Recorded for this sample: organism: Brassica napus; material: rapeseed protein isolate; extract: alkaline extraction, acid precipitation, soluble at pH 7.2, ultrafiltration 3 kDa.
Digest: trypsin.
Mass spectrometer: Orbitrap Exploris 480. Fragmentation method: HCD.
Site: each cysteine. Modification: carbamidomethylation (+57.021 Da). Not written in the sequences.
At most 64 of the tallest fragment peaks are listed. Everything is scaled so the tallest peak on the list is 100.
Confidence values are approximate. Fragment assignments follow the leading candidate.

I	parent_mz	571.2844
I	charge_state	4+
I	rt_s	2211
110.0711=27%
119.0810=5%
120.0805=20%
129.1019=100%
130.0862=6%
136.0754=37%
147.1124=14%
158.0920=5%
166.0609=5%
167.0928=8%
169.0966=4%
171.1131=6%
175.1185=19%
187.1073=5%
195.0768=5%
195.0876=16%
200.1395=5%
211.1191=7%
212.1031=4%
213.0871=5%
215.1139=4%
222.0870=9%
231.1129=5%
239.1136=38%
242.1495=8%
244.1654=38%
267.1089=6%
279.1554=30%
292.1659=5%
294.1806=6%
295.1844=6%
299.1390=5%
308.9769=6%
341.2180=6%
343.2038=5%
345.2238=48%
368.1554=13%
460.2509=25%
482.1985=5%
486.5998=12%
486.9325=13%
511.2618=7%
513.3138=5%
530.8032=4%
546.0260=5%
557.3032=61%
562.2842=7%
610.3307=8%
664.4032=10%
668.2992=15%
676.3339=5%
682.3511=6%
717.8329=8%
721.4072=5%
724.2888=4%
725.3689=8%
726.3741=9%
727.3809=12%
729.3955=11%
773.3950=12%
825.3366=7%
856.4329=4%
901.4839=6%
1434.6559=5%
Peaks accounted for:
175.1185,y1 +R
345.2238,y3 +LG
460.2509,y4 +N[Deamidated]
557.3032,y5 +P
279.1554,y5 2+
343.2038,y6 2+ +K
729.3955,y13 2+
486.5998,y13 3+
239.1136,b2 +TH
368.1554,b3 +E
482.1985,b4 +N
825.3366,b7 +IDD
668.2992,b12 2+
1434.6559,b13 +V
717.8329,b13 2+
158.0920,y1-NH3
215.1139,y2-NH3
211.1191,a2
169.0966,int. PA
171.1131,int. LG
213.0871,int. DP
267.1089,int. HE
292.1659,int. YK
511.2618,int. PARAD
610.3307,int. PARADV
110.0711,imm H
136.0754,imm Y
486.9325,y13 3+ isotope
Candidate: THENIDDPARADVYKPN[Deamidated]LGR (confidence 0.99)
Mods: deamidation on N17
Backbone bonds with an ion: 11 of 19
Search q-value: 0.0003
Neutral mass: 2281.108 Da